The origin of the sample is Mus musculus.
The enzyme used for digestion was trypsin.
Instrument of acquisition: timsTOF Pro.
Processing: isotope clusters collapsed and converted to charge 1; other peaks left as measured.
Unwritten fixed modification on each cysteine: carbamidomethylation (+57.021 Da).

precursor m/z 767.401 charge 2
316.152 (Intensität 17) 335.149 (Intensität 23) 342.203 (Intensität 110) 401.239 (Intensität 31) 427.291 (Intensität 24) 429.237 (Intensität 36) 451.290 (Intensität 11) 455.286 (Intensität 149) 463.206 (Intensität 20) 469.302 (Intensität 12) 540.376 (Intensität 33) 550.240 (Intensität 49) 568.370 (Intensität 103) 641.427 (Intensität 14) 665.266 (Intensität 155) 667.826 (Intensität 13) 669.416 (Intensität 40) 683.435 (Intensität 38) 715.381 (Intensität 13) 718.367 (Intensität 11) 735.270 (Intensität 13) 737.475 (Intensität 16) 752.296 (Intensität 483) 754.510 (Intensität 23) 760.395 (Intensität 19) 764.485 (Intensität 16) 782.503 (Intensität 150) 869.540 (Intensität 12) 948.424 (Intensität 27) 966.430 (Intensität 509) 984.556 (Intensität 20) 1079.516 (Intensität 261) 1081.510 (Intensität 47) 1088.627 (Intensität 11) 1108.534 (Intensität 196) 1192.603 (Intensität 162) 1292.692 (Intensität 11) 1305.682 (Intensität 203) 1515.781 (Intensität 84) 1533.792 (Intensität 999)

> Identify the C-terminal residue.
Arginine, symbol R.

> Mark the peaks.
335.15 [y2+] | 342.20 [b3+] | 427.29 [a4+] | 455.29 [b4+] | 463.21 [y3+] | 469.30 [internal ELLL] | 540.38 [a5+] | 550.24 [y4+] | 568.37 [b5+] | 665.27 [y5+] | 735.27 [y6-NH3+] | 752.30 [y6+] | 754.51 [a6+] | 764.49 [b6-H2O+] | 782.50 [b6+] | 869.54 [b7+] | 948.42 [y7-H2O+] | 966.43 [y7+] | 984.56 [b8+] | 1079.52 [y8+] | 1192.60 [y9+] | 1305.68 [y10+] | 1533.79 [precursor+]

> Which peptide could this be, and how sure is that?
1. VELLLK[hydroxyisobutyryl]SDSQCR - 90%

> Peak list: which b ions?
b3, b4, b5, b6, b7 and b8.